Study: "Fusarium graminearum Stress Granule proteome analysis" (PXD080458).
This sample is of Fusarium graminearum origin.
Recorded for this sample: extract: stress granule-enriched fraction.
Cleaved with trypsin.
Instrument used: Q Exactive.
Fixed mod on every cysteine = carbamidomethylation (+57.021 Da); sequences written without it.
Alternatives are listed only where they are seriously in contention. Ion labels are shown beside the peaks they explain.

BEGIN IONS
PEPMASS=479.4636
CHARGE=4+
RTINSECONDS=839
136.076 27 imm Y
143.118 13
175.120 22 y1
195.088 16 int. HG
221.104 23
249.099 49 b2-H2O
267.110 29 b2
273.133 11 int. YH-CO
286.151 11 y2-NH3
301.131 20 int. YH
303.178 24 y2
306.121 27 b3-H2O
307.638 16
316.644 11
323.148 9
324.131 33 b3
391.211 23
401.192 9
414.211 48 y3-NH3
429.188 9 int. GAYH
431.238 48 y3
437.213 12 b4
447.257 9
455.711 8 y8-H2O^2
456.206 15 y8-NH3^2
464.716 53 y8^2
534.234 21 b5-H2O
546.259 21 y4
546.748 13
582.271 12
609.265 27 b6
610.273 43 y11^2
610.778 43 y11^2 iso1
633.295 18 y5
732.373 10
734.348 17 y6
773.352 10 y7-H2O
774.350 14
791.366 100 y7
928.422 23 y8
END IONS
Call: EHGIDGSGAYHGTSDQQR 0.99
Chemical formula: C77H115N27O31; Cleavages seen: 13 of 17; Order not shown by the fragments: E1-H2, D5-G6, G8-Y10